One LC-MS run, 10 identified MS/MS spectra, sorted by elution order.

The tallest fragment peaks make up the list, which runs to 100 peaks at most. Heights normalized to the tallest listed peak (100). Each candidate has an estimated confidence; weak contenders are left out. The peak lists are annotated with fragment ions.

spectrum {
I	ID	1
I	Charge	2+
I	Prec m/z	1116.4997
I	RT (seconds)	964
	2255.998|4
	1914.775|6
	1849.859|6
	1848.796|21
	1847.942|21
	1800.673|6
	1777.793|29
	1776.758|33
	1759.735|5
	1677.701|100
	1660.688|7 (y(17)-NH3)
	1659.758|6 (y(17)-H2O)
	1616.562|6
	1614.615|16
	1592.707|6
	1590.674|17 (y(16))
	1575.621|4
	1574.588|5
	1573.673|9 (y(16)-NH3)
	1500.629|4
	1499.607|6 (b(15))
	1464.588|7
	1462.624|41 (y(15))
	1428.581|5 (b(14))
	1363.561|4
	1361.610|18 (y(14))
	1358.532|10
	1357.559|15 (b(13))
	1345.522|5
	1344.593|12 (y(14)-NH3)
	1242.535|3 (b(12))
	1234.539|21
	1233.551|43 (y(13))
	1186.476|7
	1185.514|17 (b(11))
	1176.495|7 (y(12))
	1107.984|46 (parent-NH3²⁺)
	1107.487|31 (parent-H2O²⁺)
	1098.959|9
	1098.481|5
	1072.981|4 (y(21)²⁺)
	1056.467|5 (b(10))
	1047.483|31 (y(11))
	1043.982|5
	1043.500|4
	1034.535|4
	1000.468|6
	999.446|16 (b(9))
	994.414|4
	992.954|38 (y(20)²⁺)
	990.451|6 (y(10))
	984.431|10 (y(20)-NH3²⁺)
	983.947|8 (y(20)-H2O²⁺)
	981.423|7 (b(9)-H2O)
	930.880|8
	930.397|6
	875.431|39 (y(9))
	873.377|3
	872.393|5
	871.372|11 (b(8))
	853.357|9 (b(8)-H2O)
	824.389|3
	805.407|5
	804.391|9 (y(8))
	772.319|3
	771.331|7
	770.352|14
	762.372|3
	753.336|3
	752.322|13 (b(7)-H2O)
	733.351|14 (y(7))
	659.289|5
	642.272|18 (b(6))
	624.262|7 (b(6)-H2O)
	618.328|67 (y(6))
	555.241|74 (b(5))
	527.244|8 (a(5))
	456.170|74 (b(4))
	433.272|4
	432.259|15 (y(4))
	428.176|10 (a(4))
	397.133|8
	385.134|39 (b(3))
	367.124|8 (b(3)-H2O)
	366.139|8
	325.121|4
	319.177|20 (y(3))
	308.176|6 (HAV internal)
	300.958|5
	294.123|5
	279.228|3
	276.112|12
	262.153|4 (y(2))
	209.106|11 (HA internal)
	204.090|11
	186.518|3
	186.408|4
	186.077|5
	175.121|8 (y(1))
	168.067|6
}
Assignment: SC(+57.02)HAVSQTQGEGDAADGEIGSR
How sure: very strong, 99%

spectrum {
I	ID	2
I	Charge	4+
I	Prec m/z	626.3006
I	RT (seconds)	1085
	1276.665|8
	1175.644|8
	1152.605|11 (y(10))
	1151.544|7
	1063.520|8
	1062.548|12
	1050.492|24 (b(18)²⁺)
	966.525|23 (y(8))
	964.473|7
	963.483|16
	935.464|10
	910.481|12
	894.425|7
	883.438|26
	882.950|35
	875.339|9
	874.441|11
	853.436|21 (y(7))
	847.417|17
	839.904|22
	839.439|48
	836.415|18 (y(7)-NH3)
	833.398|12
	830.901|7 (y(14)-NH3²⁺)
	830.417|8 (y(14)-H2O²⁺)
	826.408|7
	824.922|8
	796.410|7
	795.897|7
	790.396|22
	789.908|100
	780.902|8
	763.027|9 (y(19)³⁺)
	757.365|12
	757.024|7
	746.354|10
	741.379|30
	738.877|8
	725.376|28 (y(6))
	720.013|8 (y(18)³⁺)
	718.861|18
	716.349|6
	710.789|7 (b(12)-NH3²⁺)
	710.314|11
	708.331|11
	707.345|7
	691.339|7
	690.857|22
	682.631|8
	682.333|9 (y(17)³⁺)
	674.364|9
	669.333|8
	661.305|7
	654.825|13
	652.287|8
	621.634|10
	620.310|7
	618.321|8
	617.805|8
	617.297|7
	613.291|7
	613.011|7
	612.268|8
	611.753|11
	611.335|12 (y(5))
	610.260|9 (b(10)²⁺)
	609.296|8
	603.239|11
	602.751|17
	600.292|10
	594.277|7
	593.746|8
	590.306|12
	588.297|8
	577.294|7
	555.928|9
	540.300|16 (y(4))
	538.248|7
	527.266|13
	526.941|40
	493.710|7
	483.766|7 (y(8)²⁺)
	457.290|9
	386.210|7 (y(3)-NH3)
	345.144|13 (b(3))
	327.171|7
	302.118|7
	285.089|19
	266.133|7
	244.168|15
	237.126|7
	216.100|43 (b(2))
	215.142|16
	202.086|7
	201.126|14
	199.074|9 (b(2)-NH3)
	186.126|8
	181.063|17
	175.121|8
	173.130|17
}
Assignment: SQEIDDHQHEMSVLQNAHQQK
How sure: strong, 90%

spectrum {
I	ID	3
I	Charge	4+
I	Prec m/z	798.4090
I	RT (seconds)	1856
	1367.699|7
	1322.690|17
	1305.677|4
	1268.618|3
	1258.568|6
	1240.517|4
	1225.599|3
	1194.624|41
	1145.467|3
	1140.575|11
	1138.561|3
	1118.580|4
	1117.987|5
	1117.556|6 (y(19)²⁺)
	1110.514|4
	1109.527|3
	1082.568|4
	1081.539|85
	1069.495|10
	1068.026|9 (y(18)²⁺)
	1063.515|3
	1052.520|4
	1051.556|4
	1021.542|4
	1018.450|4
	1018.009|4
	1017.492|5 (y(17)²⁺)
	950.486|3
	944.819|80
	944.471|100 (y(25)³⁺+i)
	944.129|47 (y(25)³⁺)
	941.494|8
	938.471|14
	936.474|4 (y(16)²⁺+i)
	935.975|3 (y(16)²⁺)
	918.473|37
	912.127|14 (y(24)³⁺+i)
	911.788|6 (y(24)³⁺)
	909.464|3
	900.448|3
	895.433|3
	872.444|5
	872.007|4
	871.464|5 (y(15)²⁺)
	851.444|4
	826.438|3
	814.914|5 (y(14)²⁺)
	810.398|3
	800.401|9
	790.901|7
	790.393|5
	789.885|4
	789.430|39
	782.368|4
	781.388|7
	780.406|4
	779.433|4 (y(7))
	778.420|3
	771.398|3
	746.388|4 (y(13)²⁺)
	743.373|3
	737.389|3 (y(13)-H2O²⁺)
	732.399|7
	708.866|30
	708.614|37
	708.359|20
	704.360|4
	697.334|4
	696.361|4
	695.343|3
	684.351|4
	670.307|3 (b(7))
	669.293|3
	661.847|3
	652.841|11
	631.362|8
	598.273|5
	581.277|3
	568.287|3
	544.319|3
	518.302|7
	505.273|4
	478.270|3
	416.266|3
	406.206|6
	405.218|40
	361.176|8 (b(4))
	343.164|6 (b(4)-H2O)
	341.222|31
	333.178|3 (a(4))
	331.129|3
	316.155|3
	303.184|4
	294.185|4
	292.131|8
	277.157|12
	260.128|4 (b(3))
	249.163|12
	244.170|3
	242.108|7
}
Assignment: TTGTPPDSSLVTYELHSRPEQDKFSQAAK
How sure: strong, 90%

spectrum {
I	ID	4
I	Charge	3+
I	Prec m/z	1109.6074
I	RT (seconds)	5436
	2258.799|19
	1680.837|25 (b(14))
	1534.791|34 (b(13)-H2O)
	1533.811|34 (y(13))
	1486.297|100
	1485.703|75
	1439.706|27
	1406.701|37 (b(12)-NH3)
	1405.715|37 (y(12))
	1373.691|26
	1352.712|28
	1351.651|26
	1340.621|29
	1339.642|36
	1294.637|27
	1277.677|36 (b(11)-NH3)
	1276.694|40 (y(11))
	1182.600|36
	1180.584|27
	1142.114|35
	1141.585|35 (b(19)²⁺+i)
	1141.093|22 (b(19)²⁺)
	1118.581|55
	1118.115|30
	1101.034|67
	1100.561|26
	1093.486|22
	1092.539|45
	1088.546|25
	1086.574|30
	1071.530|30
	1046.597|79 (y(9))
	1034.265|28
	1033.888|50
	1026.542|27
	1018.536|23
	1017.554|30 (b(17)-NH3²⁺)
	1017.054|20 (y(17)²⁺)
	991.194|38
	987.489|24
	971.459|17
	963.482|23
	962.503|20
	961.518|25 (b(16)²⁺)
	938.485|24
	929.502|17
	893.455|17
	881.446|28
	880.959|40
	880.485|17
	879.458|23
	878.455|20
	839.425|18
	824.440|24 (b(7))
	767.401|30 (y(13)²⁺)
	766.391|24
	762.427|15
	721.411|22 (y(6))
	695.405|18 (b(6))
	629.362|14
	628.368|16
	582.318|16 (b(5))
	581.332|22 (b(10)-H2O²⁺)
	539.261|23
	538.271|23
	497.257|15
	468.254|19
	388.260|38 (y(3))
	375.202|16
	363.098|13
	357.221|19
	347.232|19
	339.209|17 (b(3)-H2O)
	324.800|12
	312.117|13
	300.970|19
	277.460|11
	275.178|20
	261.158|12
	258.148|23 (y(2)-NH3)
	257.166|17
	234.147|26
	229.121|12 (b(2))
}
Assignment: DIKPQLELIEDEEKLKETEPVEAYVIQK
How sure: strong, 90%

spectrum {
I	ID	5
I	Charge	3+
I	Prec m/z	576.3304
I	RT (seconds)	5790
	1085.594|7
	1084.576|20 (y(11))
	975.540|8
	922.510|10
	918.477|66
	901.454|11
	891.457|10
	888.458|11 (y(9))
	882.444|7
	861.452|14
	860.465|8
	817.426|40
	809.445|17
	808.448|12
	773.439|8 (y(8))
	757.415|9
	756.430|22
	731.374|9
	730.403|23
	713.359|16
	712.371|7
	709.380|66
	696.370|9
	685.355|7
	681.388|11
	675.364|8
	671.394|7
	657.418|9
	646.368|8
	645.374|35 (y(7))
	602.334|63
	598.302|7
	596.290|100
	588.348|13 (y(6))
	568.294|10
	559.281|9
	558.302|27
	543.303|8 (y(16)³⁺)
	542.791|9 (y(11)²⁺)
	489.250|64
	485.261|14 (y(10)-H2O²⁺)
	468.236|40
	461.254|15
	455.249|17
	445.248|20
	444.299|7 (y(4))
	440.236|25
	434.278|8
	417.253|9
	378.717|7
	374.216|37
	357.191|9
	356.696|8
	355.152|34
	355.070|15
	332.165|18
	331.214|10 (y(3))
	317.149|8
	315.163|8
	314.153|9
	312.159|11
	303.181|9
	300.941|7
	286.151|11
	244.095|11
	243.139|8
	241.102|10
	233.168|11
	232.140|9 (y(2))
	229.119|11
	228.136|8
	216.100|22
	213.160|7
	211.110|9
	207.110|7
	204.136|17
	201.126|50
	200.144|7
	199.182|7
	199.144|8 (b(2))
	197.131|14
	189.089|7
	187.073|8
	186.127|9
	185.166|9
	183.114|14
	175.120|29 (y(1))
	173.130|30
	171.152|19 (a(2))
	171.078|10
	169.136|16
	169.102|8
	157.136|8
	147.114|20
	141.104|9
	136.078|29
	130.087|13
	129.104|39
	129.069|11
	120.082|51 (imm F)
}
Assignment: VVPSFLPVDQGGSLVGR
How sure: strong, 90%

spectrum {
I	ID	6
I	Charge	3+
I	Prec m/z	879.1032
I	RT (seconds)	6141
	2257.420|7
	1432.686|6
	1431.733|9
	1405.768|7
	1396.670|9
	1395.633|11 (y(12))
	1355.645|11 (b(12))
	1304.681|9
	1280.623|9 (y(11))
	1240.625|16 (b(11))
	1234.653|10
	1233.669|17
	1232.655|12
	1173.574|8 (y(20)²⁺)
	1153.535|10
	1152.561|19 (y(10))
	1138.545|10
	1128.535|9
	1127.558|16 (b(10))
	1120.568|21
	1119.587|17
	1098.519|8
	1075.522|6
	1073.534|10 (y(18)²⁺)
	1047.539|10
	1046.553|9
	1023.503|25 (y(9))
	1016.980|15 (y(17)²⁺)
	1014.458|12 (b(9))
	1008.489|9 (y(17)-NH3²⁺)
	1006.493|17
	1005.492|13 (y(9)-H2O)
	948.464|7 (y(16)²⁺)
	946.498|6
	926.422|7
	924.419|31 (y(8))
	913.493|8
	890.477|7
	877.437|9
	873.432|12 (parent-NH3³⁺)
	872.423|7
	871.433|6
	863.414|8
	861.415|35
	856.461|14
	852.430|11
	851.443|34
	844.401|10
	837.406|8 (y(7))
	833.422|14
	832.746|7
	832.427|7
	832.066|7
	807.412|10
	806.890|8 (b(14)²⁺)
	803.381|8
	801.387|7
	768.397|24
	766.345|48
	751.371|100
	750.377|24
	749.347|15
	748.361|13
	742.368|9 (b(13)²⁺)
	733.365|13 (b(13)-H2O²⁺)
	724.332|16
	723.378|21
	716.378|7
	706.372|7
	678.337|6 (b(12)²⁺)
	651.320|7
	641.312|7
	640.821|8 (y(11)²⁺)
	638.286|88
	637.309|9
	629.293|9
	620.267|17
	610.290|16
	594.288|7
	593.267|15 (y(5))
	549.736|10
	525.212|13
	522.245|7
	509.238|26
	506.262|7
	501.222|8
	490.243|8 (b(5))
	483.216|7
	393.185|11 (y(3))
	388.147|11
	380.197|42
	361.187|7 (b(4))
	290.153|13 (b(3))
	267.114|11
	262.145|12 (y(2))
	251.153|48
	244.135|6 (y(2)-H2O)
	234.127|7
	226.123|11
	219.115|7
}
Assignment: AAFAELHNC(+57.02)IIDKEVSLMAEMDK
How sure: very strong, 99%

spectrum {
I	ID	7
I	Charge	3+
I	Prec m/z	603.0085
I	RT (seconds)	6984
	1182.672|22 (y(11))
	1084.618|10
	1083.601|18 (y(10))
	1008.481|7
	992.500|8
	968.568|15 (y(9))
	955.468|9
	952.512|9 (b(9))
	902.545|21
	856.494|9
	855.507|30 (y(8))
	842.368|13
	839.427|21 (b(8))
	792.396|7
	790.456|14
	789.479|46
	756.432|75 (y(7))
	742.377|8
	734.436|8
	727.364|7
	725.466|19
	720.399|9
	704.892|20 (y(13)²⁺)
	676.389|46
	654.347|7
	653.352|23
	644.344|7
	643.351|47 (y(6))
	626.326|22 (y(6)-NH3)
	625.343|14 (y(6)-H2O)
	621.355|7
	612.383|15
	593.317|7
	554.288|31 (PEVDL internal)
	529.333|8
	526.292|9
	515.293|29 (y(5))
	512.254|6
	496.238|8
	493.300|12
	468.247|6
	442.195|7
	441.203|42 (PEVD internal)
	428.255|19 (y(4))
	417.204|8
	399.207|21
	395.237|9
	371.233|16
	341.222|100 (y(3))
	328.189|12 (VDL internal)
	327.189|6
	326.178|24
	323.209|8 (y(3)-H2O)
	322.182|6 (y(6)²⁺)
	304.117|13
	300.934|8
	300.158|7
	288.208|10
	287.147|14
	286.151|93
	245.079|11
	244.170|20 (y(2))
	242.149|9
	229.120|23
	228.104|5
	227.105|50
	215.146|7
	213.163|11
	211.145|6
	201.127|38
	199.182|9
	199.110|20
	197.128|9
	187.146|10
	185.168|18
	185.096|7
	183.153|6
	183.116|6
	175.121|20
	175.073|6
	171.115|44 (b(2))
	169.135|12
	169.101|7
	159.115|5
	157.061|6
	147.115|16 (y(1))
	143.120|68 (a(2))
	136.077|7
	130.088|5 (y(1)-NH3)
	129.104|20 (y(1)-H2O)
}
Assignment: GLDIPEVDLVIQSSPPK
How sure: very strong, 99%

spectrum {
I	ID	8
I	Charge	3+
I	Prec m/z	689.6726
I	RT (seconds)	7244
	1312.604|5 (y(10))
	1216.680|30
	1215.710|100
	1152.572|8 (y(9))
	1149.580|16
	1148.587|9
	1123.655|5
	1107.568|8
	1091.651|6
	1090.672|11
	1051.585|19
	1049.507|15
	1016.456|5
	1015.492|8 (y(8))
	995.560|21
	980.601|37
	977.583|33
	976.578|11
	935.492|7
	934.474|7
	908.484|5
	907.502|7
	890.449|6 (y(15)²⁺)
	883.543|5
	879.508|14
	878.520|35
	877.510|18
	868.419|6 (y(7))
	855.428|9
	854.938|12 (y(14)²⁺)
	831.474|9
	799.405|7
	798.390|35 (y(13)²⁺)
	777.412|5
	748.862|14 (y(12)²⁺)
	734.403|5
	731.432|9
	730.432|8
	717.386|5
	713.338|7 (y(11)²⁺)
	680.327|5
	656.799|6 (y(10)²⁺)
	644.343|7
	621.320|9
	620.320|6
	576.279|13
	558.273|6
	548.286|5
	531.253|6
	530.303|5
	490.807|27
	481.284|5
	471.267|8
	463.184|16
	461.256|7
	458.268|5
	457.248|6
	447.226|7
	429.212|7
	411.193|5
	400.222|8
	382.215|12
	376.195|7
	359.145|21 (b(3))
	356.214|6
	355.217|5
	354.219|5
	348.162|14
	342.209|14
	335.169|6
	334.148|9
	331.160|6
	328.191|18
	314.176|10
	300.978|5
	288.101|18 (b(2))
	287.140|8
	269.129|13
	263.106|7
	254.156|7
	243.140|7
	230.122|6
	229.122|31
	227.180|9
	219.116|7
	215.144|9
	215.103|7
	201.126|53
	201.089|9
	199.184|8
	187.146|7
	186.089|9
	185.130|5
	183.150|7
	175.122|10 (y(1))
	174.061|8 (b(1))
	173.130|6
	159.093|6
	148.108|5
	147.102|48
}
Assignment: (+42.01)-MNAIVALC(+57.02)HFC(+57.02)ELHGPR
How sure: strong, 90%

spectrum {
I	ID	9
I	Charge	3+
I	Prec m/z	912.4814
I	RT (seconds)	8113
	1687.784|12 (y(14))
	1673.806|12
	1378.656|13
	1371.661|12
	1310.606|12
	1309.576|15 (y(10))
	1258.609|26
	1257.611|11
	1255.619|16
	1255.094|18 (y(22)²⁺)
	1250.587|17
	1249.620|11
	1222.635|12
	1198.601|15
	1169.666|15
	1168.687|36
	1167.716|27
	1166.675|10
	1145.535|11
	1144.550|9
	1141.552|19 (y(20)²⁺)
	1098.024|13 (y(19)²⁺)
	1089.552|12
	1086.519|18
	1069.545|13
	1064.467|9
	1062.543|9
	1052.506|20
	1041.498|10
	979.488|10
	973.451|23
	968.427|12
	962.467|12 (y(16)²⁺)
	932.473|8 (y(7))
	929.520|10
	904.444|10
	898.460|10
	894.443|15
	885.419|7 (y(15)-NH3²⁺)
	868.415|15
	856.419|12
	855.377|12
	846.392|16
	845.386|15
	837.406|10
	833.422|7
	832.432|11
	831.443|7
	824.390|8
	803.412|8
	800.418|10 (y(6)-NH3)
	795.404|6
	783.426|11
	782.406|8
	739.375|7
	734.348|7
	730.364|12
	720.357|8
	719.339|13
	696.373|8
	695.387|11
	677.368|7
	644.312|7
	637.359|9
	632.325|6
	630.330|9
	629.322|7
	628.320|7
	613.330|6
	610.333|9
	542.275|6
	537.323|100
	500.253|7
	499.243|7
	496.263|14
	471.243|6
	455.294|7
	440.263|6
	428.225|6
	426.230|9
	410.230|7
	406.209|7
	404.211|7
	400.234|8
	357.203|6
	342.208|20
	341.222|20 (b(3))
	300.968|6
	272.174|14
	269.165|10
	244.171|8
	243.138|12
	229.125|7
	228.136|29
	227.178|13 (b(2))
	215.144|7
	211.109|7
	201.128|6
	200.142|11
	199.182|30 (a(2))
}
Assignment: IINLSSLAHVAGHIDFDDLNWQTR
How sure: strong, 90%

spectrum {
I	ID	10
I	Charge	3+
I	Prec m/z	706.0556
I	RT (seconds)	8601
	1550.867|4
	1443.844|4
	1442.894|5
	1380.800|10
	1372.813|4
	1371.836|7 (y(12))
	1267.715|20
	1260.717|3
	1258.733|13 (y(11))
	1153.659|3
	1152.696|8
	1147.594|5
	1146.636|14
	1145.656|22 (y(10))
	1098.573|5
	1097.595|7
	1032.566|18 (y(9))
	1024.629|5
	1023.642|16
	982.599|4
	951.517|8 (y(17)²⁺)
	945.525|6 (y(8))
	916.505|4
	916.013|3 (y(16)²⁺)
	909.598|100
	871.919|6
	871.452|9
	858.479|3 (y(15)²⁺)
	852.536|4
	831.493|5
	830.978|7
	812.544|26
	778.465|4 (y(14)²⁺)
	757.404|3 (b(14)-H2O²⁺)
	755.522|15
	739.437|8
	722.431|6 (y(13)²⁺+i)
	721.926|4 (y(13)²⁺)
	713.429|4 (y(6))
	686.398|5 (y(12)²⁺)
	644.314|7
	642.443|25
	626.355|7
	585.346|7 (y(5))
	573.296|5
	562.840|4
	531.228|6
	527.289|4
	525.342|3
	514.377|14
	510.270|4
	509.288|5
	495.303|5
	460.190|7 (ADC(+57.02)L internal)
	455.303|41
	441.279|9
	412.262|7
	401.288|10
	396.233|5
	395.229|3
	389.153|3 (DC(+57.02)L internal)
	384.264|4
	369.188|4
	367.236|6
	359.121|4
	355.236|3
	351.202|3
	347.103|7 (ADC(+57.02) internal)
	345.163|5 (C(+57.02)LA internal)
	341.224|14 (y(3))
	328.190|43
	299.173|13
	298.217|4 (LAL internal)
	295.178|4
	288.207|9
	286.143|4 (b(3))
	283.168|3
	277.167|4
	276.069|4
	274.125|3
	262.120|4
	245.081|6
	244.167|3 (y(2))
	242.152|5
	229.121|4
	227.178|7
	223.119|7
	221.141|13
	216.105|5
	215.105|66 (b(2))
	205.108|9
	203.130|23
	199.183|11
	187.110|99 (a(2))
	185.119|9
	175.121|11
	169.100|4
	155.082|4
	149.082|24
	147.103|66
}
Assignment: DVADC(+57.02)LALILSTMKPFPPK
How sure: very strong, 99%

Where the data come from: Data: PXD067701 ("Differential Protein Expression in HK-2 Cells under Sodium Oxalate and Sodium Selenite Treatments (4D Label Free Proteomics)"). Biological source: Homo sapiens. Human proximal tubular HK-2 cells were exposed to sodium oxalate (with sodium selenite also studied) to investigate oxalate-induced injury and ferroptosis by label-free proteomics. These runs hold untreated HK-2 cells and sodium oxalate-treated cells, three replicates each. Urea lysis, FASP trypsin digestion; nanoLC (EASY nLC 1200, 30 cm C18, 150 min gradient) on Q Exactive HF-X, data-dependent acquisition, HCD top 60. Sample conditions: strain: HK-2; material: cells. The peptides result from digestion with trypsin. Fragmentation: HCD.